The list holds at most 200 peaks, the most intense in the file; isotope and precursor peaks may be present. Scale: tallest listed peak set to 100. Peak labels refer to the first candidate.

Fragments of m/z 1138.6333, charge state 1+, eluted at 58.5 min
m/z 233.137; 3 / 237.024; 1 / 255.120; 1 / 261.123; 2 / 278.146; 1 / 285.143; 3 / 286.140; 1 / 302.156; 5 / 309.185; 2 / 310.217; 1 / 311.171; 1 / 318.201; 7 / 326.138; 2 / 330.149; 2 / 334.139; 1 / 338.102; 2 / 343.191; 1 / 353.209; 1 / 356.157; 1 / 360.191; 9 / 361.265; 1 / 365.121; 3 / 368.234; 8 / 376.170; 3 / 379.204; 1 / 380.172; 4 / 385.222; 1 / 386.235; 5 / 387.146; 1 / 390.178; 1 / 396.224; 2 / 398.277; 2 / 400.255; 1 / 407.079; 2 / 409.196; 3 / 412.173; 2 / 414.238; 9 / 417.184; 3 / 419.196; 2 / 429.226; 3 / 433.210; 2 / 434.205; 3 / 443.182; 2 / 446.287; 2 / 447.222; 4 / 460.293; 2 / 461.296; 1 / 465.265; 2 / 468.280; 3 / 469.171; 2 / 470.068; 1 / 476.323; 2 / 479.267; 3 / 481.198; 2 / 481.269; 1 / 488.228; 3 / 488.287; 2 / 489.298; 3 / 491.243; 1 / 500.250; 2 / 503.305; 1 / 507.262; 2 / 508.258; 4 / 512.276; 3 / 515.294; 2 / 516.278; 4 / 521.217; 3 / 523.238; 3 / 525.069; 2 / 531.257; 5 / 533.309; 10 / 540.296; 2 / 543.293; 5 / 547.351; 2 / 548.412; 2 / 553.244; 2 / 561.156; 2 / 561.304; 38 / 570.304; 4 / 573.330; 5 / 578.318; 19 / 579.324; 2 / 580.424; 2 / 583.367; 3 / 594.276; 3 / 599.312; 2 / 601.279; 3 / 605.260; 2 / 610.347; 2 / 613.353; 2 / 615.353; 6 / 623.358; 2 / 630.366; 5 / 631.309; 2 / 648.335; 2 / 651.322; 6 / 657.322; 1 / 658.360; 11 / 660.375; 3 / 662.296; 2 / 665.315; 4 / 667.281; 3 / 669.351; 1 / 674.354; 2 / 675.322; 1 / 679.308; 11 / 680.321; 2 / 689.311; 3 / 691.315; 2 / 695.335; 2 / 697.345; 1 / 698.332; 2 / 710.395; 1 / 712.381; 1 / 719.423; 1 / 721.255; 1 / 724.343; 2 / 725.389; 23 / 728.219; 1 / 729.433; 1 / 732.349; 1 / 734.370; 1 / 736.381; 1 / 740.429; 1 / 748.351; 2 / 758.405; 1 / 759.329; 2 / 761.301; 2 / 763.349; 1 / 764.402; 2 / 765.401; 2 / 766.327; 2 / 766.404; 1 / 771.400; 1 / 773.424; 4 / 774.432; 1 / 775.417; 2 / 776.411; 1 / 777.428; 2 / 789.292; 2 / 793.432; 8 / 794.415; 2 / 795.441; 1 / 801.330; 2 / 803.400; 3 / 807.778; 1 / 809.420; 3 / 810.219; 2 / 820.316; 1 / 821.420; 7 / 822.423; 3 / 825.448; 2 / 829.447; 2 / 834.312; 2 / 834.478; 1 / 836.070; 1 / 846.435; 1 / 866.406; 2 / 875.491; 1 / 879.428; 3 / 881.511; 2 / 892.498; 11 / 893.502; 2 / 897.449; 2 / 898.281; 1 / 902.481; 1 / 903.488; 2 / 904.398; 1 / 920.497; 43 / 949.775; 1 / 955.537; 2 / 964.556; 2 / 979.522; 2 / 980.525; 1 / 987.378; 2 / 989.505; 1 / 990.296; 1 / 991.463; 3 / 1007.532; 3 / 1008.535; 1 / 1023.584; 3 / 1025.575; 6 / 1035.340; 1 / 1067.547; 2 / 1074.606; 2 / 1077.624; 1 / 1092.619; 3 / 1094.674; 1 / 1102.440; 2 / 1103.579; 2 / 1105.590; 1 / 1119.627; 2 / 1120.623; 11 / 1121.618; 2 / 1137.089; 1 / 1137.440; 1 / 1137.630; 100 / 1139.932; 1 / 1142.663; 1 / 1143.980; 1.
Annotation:
- 318.201: y3
- 481.269: y4
- 578.318: y5
- 725.389: y6
- 897.449: y8
- 414.238: b4
- 561.304: b5
- 658.360: b6
- 821.420: b7
- 920.497: b8
- 1007.532: b9
- 879.428: y8-H2O
- 543.293: b5-H2O
- 803.400: b7-H2O
- 902.481: b8-H2O
- 989.505: b9-H2O
- 386.235: a4
- 533.309: a5
- 630.366: a6
- 793.432: a7
- 892.498: a8
- 979.522: a9
- 1120.623: parent-H2O
- 286.140: int. LGD
- 360.191: int. PYV
- 417.184: int. GDFP
- 433.210: int. LGDF
- 447.222: int. PYVS
- 507.262: int. FPYV
- 579.324: y5 13C
- 822.423: b7 13C
- 893.502: a8 13C
- 980.525: a9 13C
- 1008.535: b9 13C
- 1121.618: parent-H2O 13C
Putative peptide: KLGDFPYVSI 99%
Monoisotopic mass: 1137.6070 Da
Precursor error: +16.7 ppm
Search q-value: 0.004
Source protein: UBX domain-containing protein 7 (UBXN7, O94888)
Residues: 221-230
Precursor neutral mass: 1137.626 Da

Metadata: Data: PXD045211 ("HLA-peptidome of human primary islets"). Sample source (organism): Homo sapiens. Recorded for this sample: material: pancreatic islets; clinical group: non-diabetic donor; treatment: none (untreated); extract: HLA class I-bound peptides (W6/32 immunoprecipitation). Undigested sample; no protease applied. Measured on timsTOF SCP.